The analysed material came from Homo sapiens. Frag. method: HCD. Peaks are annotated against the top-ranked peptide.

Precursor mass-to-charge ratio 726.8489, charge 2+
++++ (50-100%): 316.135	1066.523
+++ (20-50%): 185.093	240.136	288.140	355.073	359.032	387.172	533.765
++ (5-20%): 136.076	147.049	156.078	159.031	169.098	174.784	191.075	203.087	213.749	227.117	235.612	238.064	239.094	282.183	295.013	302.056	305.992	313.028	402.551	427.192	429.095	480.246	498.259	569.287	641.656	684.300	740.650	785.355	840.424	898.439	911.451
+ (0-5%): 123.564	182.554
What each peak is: y1 at 156.078; y2 at 227.117; y4 at 427.192; y7 at 684.300; y8 at 785.355; y9 at 898.439; y11 at 1066.523; y11^2+ at 533.765; y12^2+ at 569.287; b2 at 185.093; b3 at 316.135; b4 at 387.172; a3 at 288.140; internal-AP at 169.098; internal-AM at 203.087; internal-APA at 240.136; internal-PAL at 282.183; internal-PALTD at 498.259
Interpretation: (ac)-AAMAPALTDAAAEAH
Confidence: near certain, 99%
PTMs: acetylation on the N-terminus | Chemical formula: C61H97N17O22S | Monoisotopic mass: 1451.6715 Da | Precursor error: +8.1 ppm | Matched intensity: 66% | Backbone bonds with an ion: 9 of 14 | Protein: KAT8 regulatory NSL complex subunit 1 (KANSL1, Q7Z3B3) | Protein positions: 2-16 | Species: Homo sapiens | Neutral mass: 1451.683 Da | Order not shown by the fragments: A1-A2, P5-A6, D9-A11, A12-E13